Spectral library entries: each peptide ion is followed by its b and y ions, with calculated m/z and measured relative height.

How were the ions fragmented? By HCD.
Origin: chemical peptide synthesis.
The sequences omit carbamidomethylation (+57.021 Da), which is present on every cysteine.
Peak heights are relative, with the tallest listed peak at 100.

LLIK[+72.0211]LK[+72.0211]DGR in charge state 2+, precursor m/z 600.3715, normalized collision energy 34
175.119 14 "y1+"
227.175 53 "b2+"
232.140 28 "y2+"
340.259 4 "b3+"
347.167 13 "y3+"
427.292 15 "b6++"
430.745 10 "y6++"
487.287 18 "y7++"
540.376 7 "b4+"
543.830 2 "y8++"
547.283 35 "y4+"
660.367 74 "y5+"
860.484 100 "y6+"
973.568 83 "y7+"
1086.652 9 "y8+"

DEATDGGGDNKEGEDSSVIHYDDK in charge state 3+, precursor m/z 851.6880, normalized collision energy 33
147.113 21 "y1+"
245.077 100 "b2+"
262.140 16 "y2+"
316.114 28 "b3+"
377.167 10 "y3+"
395.690 3 "y6++"
417.162 8 "b4+"
540.230 21 "y4+"
677.289 38 "y5+"
790.373 18 "y6+"
811.371 4 "y14++"
868.392 10 "y15++"
954.416 4 "y17++"
976.473 4 "y8+"
982.927 11 "y18++"
1011.438 23 "y19++"
1060.418 6 "b11+"
1063.505 15 "y9+"
1068.951 16 "y20++"
1119.475 10 "y21++"
1146.462 5 "b22++"
1154.994 4 "y22++"
1178.532 7 "y10+"
1364.596 12 "y12+"
1493.639 8 "y13+"

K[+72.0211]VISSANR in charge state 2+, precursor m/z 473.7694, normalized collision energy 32
175.119 32 "y1+"
289.162 2 "y2+"
300.192 28 "b2+"
324.177 2 "y6++"
360.199 4 "y3+"
413.276 4 "b3+"
447.231 8 "y4+"
534.263 39 "y5+"
587.340 1 "b5+"
647.347 100 "y6+"
746.416 16 "y7+"

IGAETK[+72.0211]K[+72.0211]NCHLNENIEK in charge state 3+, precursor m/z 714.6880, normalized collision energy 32
147.113 27 "y1+"
171.113 100 "b2+"
242.150 31 "b3+"
276.155 32 "y2+"
371.193 8 "b4+"
389.239 8 "y3+"
430.230 1 "y7++"
436.740 1 "b7++"
472.240 8 "b5+"
493.761 1 "b8++"
498.759 9 "y8++"
503.282 20 "y4+"
573.777 2 "b9++"
632.325 8 "y5+"
672.356 1 "b6+"
746.368 15 "y6+"
755.870 1 "b12++"
859.452 17 "y7+"
872.472 1 "b7+"
877.412 5 "b14++"
886.436 2 "y13++"
933.954 1 "b15++"
950.957 2 "y14++"
986.476 1 "y15++"
996.511 13 "y8+"
1014.986 18 "y16++"
1283.605 1 "b10+"
1510.732 3 "b12+"
1753.817 1 "b14+"

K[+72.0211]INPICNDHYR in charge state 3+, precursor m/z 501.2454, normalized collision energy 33
175.119 73 "y1+"
238.124 11 "y3++"
314.207 44 "b2+"
338.182 41 "y2+"
352.659 7 "y5++"
428.250 79 "b3+"
475.241 100 "y3+"
590.268 35 "y4+"
704.311 85 "y5+"

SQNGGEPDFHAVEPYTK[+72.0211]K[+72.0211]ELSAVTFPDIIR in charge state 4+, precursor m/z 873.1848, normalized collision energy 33
175.119 25 "y1+"
216.098 16 "b2+"
288.203 4 "y2+"
307.187 4 "y5++"
330.141 3 "b3+"
401.287 8 "y3+"
573.226 4 "b6+"
613.367 21 "y5+"
760.435 15 "y6+"
853.455 100 "y21+++"
861.483 34 "y7+"
960.551 20 "y8+"
965.434 4 "b17++"
1031.588 12 "y9+"
1065.492 3 "b18++"
1118.620 20 "y10+"
1231.704 5 "y11+"
1239.539 2 "b12+"
1360.747 3 "y12+"
1368.582 7 "b13+"

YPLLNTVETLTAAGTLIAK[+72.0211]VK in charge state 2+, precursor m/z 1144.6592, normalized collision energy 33
147.113 14 "y1+"
246.181 18 "y2+"
261.123 86 "b2+"
374.207 100 "b3+"
446.297 61 "y3+"
487.292 38 "b4+"
517.334 88 "y4+"
601.334 22 "b5+"
630.419 36 "y5+"
702.382 25 "b6+"
743.503 27 "y6+"
801.451 17 "b7+"
844.550 10 "y7+"
901.572 58 "y8+"
930.493 13 "b8+"
972.609 44 "y9+"
1043.646 53 "y10+"
1144.694 77 "y11+"
1245.672 10 "b11+"
1257.778 31 "y12+"
1358.825 48 "y13+"
1487.868 83 "y14+"
1586.936 32 "y15+"
1687.984 17 "y16+"
1802.027 29 "y17+"

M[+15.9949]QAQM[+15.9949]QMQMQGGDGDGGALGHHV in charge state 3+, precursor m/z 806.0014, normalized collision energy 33
255.145 52 "y2+"
276.101 71 "b2+"
317.177 4 "y6++"
347.138 40 "b3+"
374.198 6 "y8++"
392.204 21 "y3+"
449.226 49 "y4+"
460.223 8 "y10++"
475.197 38 "b4+"
562.310 24 "y5+"
574.758 8 "y13++"
622.232 9 "b5+"
633.347 16 "y6+"
690.368 13 "y7+"
747.390 55 "y8+"
750.291 30 "b6+"
862.417 12 "y9+"
881.331 16 "b7+"
919.438 45 "y10+"
1009.390 10 "b8+"
1034.465 11 "y11+"
1091.486 34 "y12+"
1148.508 100 "y13+"
1276.567 11 "y14+"
1407.607 10 "y15+"